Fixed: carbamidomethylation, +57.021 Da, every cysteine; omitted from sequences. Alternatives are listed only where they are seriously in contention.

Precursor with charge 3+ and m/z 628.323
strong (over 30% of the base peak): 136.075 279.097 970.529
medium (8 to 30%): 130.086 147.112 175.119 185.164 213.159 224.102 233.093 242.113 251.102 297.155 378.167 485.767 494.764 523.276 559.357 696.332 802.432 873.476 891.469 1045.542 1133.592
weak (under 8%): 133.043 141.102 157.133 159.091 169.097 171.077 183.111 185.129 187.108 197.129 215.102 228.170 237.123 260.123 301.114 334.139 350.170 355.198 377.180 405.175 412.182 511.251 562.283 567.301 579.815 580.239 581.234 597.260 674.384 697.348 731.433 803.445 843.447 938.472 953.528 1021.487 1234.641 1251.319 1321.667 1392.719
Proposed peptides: {"YDVIASTYPAQN(deam)GQVKK": "98%"}
Modifications: deamidation on N12 | Chemical formula: C84H131N21O28 | Monoisotopic mass: 1881.9472 Da | Bonds covered: 12 of 16 | From protein: Receptor-type tyrosine-protein phosphatase C (PTPRC, P08575) | Taxon: Homo sapiens | Measured neutral mass: 1881.947 Da
Fragment ions: 147.112 -> y1, 559.357 -> y5, 674.384 -> y6, 802.432 -> y7, 873.476 -> y8, 970.529 -> y9, 485.767 -> y9 2+, 1133.592 -> y10, 567.301 -> y10 2+, 1234.641 -> y11, 1321.667 -> y12, 1392.719 -> y13, 279.097 -> b2, 378.167 -> b3, 562.283 -> b5, 130.086 -> y1-NH3, 251.102 -> a2, 350.170 -> a3, 141.102 -> internal PA-CO, 157.133 -> internal IA-CO, 169.097 -> internal PA, 185.129 -> internal IA, 185.164 -> internal VI-CO, 187.108 -> internal DV-CO, 213.159 -> internal VI, 215.102 -> internal DV, 228.170 -> internal VK, 242.113 -> internal AST-H2O, 260.123 -> internal AST, 297.155 -> internal PAQ, 301.114 -> internal QN(deam)G, 412.182 -> internal PAQN(deam), 597.260 -> internal PAQN(deam)GQ, 136.075 -> Y immonium

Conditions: Material from Homo sapiens was analysed. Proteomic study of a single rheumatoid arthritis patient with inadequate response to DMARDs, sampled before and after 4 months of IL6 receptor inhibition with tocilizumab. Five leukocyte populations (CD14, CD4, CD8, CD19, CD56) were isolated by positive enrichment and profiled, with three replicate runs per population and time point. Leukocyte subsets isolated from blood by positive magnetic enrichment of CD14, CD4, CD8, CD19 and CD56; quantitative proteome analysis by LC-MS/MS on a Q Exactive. Conditions of this sample: clinical group: rheumatoid arthritis; material: CD14+ monocytes; treatment: tocilizumab; time: 4 months; method: LC-MS/MS Q Exactive. Spectra were acquired by HCD fragmentation.